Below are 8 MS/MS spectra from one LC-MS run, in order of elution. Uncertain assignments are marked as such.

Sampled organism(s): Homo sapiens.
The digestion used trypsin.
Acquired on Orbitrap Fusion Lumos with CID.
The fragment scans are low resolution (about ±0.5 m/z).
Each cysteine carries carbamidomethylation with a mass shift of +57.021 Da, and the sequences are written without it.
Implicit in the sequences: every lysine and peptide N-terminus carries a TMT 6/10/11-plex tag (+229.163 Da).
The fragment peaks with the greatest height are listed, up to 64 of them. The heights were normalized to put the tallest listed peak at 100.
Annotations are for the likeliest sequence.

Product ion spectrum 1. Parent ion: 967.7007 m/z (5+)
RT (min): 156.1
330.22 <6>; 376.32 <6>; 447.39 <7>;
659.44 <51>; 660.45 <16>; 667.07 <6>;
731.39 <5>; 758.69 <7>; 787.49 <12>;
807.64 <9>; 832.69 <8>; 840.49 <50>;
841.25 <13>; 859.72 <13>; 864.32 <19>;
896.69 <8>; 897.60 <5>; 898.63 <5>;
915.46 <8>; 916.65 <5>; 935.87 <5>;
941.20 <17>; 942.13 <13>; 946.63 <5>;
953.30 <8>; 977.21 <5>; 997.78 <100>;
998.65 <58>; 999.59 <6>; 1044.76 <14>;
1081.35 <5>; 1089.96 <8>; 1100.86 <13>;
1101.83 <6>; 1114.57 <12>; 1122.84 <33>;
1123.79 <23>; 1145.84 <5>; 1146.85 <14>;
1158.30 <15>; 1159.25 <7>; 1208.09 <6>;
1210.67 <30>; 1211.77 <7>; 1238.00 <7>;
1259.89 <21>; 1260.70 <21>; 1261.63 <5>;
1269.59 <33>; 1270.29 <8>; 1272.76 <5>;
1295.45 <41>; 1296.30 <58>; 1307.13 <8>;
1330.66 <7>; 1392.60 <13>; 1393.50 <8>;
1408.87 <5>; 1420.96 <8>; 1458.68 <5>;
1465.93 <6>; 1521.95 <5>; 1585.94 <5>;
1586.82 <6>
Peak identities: 376.32 (y1 +K), 447.39 (y2 +A), 659.44 (y4 +PD), 330.22 (y4^2+), 787.49 (y5 +Q), 915.46 (y6 +Q), 832.69 (y12^2+), 896.69 (y13^2+ +Q), 1122.84 (y17^2+), 1158.30 (y18^2+ +A), 667.07 (b9^2+), 731.39 (b10^2+ +Q(deam)), 859.72 (b12^2+ +QE), 997.78 (b14^2+ +YL), 1089.96 (b16^2+ +PS), 1146.85 (b17^2+ +L), 1210.67 (b18^2+ +Q), 1295.45 (b20^2+ +VA), 1408.87 (b22^2+ +PE), 1521.95 (b24^2+ +II), 1585.94 (b25^2+ +Q), 660.45 (y4 isotope), 916.65 (y6 isotope)
Candidates:
* RGPECVQYLQ(deam)QEYLPSLQVAPEIIQEFCQALQQPDAK isolated at M+1 - 35%
* RGPECVQ(deam)YLQQEYLPSLQVAPEIIQEFCQALQQPDAK isolated at M+1 - 35%
* RGPECVQYLQQ(deam)EYLPSLQVAPEIIQEFCQALQQPDAK isolated at M+1 - 10%
* RGPECVQYLQQEYLPSLQVAPEIIQEFCQALQQPDAK isolated at M+2 - 5%
Either deamidation, or the instrument picked a heavier isotope.
Source protein: Exportin-T (XPOT, O43592) | Observed mass: 4833.467 Da (M+1 peak)

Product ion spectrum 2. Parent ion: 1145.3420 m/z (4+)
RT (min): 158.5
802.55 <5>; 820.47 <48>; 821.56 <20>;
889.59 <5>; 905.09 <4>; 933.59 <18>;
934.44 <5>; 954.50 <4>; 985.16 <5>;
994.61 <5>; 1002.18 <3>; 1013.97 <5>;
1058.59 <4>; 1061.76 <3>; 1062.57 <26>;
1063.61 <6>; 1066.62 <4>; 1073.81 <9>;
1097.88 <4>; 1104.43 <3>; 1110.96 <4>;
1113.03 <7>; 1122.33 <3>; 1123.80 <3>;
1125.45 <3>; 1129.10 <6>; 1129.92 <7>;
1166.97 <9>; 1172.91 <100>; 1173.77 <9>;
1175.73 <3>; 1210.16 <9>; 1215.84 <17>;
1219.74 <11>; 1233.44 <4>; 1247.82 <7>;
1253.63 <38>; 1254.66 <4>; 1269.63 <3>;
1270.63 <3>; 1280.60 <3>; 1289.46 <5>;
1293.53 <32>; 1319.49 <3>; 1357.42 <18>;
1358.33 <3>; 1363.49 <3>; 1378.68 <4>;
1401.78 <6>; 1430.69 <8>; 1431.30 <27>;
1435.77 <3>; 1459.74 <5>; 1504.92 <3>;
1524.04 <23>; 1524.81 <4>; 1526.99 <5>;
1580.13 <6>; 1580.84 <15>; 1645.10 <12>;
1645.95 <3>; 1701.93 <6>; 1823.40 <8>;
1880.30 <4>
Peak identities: 820.47 (y5), 933.59 (y6 +L), 1062.57 (y7 +E), 1175.73 (y8 +I), 802.55 (b6), 889.59 (b7 +S), 1073.81 (b16^2+), 1219.74 (b18^2+ +EY), 1293.53 (b19^2+ +F), 1357.42 (b21^2+ +GA), 1430.69 (b22^2+ +F), 1524.04 (b24^2+ +GE), 1701.93 (b27^2+ +IEN), 1253.63 (y29-H2O^3+ or b30^3+), 1645.10 (y24^2+ or b26^2+), 821.56 (y5 isotope), 934.44 (y6 isotope), 1063.61 (y7 isotope)
Candidates:
* VFVGGLSPDTSEEQIKEYFGAFGEIENIELPMDTK isolated at M+1 - 35%
* VFVGGLSPDTSEEQIKEYFGAFGEIEN(deam)IELPMDTK - 25%
* VFVGGLSPDTSEEQ(deam)IKEYFGAFGEIENIELPMDTK - 20%
Observed mass: 4577.339 Da (M+1 peak)

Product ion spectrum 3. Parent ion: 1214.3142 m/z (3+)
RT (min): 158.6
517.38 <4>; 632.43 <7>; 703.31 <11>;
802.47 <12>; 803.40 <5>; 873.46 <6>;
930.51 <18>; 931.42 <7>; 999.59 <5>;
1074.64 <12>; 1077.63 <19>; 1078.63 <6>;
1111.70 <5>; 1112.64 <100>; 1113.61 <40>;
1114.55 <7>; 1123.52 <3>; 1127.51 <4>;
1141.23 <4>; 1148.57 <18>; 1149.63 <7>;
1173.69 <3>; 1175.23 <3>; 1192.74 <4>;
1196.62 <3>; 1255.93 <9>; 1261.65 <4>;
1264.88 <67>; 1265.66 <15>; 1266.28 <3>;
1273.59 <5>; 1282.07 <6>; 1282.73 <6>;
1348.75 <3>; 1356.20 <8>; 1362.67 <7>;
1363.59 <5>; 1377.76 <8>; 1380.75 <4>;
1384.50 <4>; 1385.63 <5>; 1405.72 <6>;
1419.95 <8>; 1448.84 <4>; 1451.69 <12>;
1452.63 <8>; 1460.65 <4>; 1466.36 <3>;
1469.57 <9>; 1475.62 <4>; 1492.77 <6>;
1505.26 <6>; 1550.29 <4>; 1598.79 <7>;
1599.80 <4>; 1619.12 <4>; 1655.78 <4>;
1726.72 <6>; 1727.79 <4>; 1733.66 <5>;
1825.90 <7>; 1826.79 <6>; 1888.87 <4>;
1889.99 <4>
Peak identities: 517.38 (y4), 632.43 (y5 +D), 703.31 (y6 +A), 802.47 (y7 +V), 873.46 (y8 +A), 930.51 (y9 +G), 1077.63 (y10 +F), 1148.57 (y11 +A), 1261.65 (y12 +L), 1348.75 (y13 +S), 1405.72 (y14 +G), 1492.77 (y15 +S), 1264.88 (y25^2+), 999.59 (b8), 1112.64 (b9 +I), 1377.76 (b12 +PPA), 1448.84 (b13 +A), 1074.64 (b19^2+), 1356.20 (b25^2+), 1419.95 (b27^2+ +GA), 1469.57 (b28^2+ +V), 1255.93 (y25-H2O^2+), 1192.74 (b10-NH3), 803.40 (y7 isotope), 931.42 (y9 isotope), 1078.63 (y10 isotope), 1113.61 (b9 isotope), 1149.63 (y11 isotope)
Candidates:
* LAEGTGLQIPPAAQQALQMSGSLAFGAVADLQTR isolated at M+1 - 70%
* LAEGTGLQIPPAAQQ(deam)ALQMSGSLAFGAVADLQTR - 10%
* LAEGTGLQIPPAAQ(deam)QALQMSGSLAFGAVADLQTR - 5%
Source protein: Isoform 2 of RNA-binding protein 39 (RBM39, Q14498-2) | Observed mass: 3639.921 Da (M+1 peak)

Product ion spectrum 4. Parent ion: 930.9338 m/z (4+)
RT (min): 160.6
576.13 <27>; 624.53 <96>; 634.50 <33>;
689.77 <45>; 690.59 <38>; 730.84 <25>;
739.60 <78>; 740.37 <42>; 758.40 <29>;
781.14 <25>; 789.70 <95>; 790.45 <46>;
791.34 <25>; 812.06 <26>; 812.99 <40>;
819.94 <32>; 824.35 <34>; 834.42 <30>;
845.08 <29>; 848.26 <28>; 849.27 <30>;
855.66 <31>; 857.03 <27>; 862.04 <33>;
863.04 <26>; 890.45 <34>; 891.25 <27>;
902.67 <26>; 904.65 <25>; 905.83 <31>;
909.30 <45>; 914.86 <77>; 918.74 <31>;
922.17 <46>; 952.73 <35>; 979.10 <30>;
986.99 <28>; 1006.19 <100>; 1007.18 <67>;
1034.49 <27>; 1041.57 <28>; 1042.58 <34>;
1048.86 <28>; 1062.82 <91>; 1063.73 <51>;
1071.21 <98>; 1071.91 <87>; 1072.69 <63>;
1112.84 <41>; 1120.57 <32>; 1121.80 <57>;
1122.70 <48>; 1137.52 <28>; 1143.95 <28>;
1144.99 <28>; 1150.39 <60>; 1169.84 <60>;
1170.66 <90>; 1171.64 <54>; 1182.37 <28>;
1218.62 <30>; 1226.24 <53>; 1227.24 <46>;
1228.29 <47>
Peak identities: 758.40 (y6), 1042.58 (y17^2+), 1071.21 (y18^2+ +G), 1121.80 (y19^2+ +T), 1071.91 (b18^2+)
Candidates:
* SNLFEDATSALVTGQSYENMVTEIMSM(ox)GYER isolated at M+2 - 50%
* SNLFEDATSALVTGQSYENMVTEIM(ox)SMGYER isolated at M+2 - 10%
* DASANTGILLISGLQSEDEADYYCMIWPSNAS - 10%
* SNLFEDATSALVTGQSYENM(ox)VTEIMSMGYER isolated at M+2 - 10%
Observed mass: 3719.706 Da (M+2 peak)

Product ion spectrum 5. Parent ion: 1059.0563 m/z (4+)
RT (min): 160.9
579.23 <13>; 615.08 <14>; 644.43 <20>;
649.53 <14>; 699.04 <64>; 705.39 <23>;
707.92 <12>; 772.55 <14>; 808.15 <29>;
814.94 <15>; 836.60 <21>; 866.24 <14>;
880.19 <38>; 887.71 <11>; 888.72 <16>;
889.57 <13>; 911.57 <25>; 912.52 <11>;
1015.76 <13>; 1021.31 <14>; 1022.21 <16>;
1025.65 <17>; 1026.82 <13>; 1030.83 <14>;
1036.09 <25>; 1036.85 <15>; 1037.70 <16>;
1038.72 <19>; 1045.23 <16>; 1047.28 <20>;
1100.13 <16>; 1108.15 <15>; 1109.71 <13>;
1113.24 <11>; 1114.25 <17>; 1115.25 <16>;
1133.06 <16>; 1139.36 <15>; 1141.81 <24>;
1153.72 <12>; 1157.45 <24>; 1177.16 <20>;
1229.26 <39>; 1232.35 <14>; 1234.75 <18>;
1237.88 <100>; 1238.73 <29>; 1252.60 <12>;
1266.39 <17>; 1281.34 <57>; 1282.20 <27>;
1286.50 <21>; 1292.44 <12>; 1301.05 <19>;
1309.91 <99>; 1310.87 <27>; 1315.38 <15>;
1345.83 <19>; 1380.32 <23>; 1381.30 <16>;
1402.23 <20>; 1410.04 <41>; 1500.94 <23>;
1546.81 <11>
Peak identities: 705.39 (y4), 1015.76 (y16^2+), 1153.72 (y18^2+ +EF), 1237.88 (y20^2+ +PA), 1281.34 (y21^2+ +S), 1309.91 (y22^2+ +G), 1410.04 (y24^2+ +EA), 644.43 (b3 +WDI), 911.57 (b6 +PGI), 880.19 (b15^2+), 1266.39 (b22^2+), 912.52 (b6 isotope)
Candidates:
* WDIPGIFVASVEAGSPAEFSQLQVDDEIIAINNTK isolated at M+1 - 75%
* WDIPGIFVASVEAGSPAEFSQLQ(deam)VDDEIIAINNTK - 5%
* WDIPGIFVASVEAGSPAEFSQ(deam)LQVDDEIIAINNTK - 5%
Source protein: LIM domain only protein 7 (LMO7, Q8WWI1) | Observed mass: 4232.196 Da (M+1 peak)

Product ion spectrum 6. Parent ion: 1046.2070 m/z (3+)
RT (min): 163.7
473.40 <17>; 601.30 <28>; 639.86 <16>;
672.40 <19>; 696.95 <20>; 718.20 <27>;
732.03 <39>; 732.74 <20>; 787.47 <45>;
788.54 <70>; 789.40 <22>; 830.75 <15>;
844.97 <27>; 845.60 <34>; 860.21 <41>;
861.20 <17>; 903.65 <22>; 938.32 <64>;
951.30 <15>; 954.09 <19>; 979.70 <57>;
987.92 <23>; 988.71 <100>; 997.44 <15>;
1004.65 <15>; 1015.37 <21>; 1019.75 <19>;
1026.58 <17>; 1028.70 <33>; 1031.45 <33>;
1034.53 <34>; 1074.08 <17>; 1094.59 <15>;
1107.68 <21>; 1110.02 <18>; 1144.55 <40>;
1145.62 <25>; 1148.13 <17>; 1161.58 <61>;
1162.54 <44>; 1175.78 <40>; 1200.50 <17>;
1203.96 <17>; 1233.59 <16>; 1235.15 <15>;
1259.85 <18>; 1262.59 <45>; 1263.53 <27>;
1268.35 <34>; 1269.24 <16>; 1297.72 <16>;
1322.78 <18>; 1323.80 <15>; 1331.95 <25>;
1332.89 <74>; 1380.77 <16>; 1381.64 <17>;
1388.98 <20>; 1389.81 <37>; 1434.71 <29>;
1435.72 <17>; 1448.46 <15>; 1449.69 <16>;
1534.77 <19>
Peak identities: 473.40 (y4), 601.30 (y6 +GA), 672.40 (y7 +A), 787.47 (y8 +D), 1144.55 (y11 +EDI), 951.30 (b6), 1107.68 (b8 +GV), 1434.71 (b11 +DVI), 860.21 (b14^2+ +VNA), 903.65 (b15^2+ +S), 1268.35 (b22^2+), 1388.98 (b25^2+ +GAI), 997.44 (y10-H2O), 938.32 (b16-H2O^2+), 1015.37 (y10 or y20^2+), 1145.62 (y11 isotope), 1435.72 (b11 isotope)
Candidates:
* VAEFFQGVDVIVNASSVEDIDAGAIGQR isolated at M+1 - 40%
* VAEFFQGVDVIVN(deam)ASSVEDIDAGAIGQR - 15%
* VAEFFQ(deam)GVDVIVNASSVEDIDAGAIGQR - 15%
Observed mass: 3135.599 Da (M+1 peak)

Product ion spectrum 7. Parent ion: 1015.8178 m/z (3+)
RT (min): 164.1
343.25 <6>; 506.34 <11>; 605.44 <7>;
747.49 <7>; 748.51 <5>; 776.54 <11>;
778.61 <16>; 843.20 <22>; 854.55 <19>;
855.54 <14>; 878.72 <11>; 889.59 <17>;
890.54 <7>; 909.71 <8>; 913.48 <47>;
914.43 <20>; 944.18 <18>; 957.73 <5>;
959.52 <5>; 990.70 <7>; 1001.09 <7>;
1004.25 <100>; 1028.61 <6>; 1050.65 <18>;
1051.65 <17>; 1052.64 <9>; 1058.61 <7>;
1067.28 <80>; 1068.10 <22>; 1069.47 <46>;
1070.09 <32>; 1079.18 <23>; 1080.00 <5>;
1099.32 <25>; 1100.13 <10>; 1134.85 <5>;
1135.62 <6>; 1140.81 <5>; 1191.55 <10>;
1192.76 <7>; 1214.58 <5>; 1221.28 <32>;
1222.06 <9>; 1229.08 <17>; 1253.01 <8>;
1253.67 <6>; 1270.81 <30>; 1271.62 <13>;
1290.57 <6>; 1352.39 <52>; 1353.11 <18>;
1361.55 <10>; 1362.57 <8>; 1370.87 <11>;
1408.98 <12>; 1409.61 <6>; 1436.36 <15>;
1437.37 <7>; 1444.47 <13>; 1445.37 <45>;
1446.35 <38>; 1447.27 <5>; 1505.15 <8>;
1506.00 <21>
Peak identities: 913.48 (y7), 1028.61 (y8 +D), 1290.57 (y10 +MM), 1361.55 (y11 +A), 1079.18 (y18^2+), 1135.62 (y19^2+ +I), 1221.28 (y21^2+ +GN), 1270.81 (y22^2+ +V), 1352.39 (y23^2+ +Y), 343.25 (b1 +L), 506.34 (b2 +Y), 605.44 (b3 +V), 776.54 (b5 +GN), 889.59 (b6 +I), 778.61 (b12^2+), 843.20 (b13^2+ +E), 878.72 (b14^2+ +A), 944.18 (b15^2+ +M), 1067.28 (b17^2+ +MD), 1140.81 (b18^2+ +F), 1370.87 (b22^2+), 1436.36 (b23^2+ +M), 1070.09 (y18-H2O^2+), 890.54 (b6 isotope), 914.43 (y7 isotope), 1362.57 (y11 isotope)
Candidates:
* LYVGNIPFGITEEAMMDFFNAQMR with a sodium ion in place of a proton (+21.982 Da); the site is not settled - 40%
Observed mass: 3044.432 Da

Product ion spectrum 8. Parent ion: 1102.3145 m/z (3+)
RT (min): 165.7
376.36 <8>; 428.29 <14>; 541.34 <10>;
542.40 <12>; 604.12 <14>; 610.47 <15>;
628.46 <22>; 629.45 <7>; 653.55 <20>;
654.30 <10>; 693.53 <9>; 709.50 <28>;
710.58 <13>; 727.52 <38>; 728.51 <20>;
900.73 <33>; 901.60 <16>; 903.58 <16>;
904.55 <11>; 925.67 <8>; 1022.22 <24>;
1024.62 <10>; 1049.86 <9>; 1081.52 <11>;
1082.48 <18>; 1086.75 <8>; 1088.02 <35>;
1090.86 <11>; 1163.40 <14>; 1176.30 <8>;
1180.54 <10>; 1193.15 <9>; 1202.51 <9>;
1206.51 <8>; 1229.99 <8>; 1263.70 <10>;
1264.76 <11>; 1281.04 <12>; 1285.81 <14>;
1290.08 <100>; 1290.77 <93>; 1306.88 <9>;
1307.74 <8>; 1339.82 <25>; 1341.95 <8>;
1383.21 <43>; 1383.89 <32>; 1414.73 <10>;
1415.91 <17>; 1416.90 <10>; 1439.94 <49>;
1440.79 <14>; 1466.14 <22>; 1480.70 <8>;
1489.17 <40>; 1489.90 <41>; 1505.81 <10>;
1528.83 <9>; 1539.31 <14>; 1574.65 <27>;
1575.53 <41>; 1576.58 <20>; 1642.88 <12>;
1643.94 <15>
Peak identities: 376.36 (y1 +K), 693.53 (y4 +AFV), 903.58 (y6 +PI), 1263.70 (y10), 1505.81 (y12 +IE), 1642.88 (y13 +D(na)), 1290.08 (y22^2+), 1383.21 (y24^2+ +SV), 1489.17 (y26^2+ +VL), 428.29 (b2 +VV), 541.34 (b3 +L), 628.46 (b4 +S), 727.52 (b5 +V), 1024.62 (b8 +PAE), 900.73 (b15^2+), 1306.88 (b23^2+), 1415.91 (b25^2+ +AF), 610.47 (b4-H2O), 709.50 (b5-H2O), 629.45 (b4 isotope), 710.58 (b5-H2O isotope), 728.51 (b5 isotope), 904.55 (y6 isotope)
Candidates:
* VVLSVPAEVTVILLDIEGTTTPIAFVK and a sodium ion in place of a proton (+21.982 Da), position not fixed by the fragments - 90%
Source protein: Enolase-phosphatase E1 (ENOPH1, Q9UHY7) | Observed mass: 3303.922 Da